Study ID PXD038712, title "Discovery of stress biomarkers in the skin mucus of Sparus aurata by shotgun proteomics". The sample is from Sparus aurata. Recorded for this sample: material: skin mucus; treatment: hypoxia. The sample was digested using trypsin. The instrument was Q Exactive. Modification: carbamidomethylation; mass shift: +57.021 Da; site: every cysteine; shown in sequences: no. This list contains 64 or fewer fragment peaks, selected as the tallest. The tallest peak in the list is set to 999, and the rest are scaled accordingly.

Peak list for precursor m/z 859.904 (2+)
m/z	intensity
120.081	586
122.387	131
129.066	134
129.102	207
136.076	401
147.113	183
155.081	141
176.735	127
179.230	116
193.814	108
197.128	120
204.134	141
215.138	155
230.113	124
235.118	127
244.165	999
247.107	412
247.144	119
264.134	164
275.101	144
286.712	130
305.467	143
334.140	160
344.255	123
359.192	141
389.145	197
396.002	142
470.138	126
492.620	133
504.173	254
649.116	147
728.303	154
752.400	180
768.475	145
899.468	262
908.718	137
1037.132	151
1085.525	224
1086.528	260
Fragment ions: 147.113 [y(1) +K] | 244.165 [y(2) +P] | 359.192 [y(3) +D] | 752.400 [y(6) +FVF] | 899.468 [y(7) +F] | 1085.525 [y(9) +GE] | 129.102 [y(1)-H2O] | 275.101 [b(2)-NH3] | 389.145 [b(3)-NH3] | 504.173 [b(4)-NH3] | 264.134 [a(2)] | 247.144 [int(FV)] | 334.140 [int(GEF)] | 120.081 [immonium F] | 136.076 [immonium Y] | 1086.528 [y(9) M+1]
Likeliest peptide: QYNDLGEFFVFDPK (very likely)
Modifications: none
Chemical formula: C82H111N17O24
Intensity explained: 57%
Cleavages seen: 6 of 13
Protein's organism: Sparus aurata
Neutral mass: 1717.793 Da
Residues whose order the peaks leave open: Q1-L5, G6-E7, F9-F11